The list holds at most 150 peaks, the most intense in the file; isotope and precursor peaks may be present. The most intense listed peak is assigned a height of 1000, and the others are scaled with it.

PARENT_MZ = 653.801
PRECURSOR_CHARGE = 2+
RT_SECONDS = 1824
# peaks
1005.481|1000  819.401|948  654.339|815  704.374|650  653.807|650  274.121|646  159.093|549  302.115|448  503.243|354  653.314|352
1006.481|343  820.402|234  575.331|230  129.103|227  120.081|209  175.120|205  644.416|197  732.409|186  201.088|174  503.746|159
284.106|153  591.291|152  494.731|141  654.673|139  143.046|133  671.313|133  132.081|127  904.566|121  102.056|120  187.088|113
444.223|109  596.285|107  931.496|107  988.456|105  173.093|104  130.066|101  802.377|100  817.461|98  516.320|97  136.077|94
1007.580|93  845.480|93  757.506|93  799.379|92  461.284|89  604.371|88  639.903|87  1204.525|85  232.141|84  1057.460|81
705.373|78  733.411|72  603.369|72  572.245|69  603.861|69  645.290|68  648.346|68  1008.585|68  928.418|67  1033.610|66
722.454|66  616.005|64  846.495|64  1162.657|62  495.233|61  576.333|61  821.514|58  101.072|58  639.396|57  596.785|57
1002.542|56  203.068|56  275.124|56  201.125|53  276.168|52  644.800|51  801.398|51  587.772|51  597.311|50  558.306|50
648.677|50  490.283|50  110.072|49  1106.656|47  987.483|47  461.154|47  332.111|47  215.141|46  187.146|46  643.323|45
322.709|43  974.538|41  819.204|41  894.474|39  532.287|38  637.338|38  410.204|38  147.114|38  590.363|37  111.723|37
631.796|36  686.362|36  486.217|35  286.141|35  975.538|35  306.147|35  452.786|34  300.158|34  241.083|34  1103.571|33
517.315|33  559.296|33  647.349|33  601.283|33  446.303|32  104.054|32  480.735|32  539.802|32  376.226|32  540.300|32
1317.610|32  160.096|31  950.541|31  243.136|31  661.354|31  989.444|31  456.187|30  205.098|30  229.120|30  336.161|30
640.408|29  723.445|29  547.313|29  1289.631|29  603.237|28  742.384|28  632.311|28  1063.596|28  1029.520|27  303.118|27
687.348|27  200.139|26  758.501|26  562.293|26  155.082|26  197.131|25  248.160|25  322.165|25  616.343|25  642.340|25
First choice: DWWDENGKTR (very high, 99%)
Monoisotopic mass: 1305.5738 Da
Backbone bonds with an ion: 8 of 9
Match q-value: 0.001
Protein match: Sulfite reductase (NADPH) (DEACI_0668, A0A8S0W6P1)
Protein positions: 340-349
Cleavage: one end was not made by the enzyme
Stretches of unproven order: G7-K8
Peak assignments:
102.06 → imm(E)
159.09 → imm(W)
160.10 → imm(W) isotope
175.12 → y1+
274.12 → a2+
275.12 → a2+ isotope
276.17 → y2+
284.11 → b2-H2O+
302.12 → b2+
303.12 → b2+ isotope
410.20 → y7++
461.28 → y4+
494.73 → y8-NH3++
495.23 → y8-NH3++ isotope
503.24 → y8++
503.75 → y8++ isotope
558.31 → y5-NH3+
575.33 → y5+
576.33 → y5+ isotope
587.77 → y9-NH3++
596.29 → y9++
596.79 → y9++ isotope
645.29 → precursor-NH3++
686.36 → y6-H2O+
687.35 → y6-NH3+
704.37 → y6+
705.37 → y6+ isotope
801.40 → y7-H2O+
802.38 → y7-NH3+
819.40 → y7+
820.40 → y7+ isotope
988.46 → y8-NH3+
1005.48 → y8+
1006.48 → y8+ isotope

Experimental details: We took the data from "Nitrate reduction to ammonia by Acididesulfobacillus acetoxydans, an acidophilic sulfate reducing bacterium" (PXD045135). Sample source (organism): Acididesulfobacillus acetoxydans. Protease used: trypsin. MS2 spectra: HCD, acquired on Orbitrap Exploris 480.